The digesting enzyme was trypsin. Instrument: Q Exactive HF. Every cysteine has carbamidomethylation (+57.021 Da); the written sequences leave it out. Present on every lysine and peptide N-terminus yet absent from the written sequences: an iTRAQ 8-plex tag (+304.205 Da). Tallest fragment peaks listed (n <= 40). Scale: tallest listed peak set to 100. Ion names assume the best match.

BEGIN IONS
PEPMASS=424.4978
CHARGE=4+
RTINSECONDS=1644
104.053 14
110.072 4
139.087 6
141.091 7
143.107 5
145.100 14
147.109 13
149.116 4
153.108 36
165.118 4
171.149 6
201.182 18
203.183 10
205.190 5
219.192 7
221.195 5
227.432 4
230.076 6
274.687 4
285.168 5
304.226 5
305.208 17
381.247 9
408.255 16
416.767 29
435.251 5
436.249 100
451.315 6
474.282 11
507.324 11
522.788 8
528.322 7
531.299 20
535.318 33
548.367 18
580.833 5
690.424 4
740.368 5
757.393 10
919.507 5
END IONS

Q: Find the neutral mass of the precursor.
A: 1693.962 Da, calculated as (m/z − 1.00728) × 4.

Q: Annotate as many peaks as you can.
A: y1+ +K 451.315 | y2+ +P 548.367 | y2++ 274.687 | y4++ +GR 381.247 | y5++ +A 416.767 | y6++ +D 474.282 | y7++ +N 531.299 | y8++ +V 580.833 | b1+ +M 436.249 | b2+ +V 535.318 | y7-NH3++ 522.788 | a1+ 408.255 | a2+ 507.324 | internal ND 230.076 | internal AGR 285.168 | immonium M 104.053 | intact tag 305.208

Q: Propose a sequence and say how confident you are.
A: MVVNDAGRPK - 99%

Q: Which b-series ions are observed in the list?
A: b1 and b2.